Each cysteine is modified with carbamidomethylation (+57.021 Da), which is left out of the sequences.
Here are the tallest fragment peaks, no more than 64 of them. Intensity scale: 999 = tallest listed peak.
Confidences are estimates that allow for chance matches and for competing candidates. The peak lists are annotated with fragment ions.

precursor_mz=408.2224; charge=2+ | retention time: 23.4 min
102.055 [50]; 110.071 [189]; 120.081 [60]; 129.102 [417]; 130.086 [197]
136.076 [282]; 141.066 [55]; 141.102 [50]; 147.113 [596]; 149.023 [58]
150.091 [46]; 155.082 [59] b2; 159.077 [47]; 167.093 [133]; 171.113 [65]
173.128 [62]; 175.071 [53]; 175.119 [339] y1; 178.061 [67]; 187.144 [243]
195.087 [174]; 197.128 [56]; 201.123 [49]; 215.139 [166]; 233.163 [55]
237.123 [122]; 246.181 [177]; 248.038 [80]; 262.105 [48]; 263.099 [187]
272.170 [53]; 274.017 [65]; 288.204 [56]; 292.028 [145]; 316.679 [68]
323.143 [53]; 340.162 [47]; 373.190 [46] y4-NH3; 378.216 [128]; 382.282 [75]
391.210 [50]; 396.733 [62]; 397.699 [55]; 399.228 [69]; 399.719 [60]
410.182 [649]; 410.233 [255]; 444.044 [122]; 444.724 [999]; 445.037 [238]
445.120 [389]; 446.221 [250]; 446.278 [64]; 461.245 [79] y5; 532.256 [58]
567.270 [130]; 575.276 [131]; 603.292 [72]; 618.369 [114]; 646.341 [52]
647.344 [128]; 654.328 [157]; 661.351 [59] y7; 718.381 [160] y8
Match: PGSLAAGSR
Est. probability: 0.55
Runners-up: none of these 0.45

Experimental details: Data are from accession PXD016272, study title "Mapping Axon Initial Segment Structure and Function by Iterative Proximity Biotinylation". Taxonomy: Rattus norvegicus. Experimental condition: strain: Sprague-Dawley; material: primary hippocampal neurons; extract: streptavidin pull-down of biotinylated proteins. Proteins were digested with trypsin. Peptides were fragmented with HCD.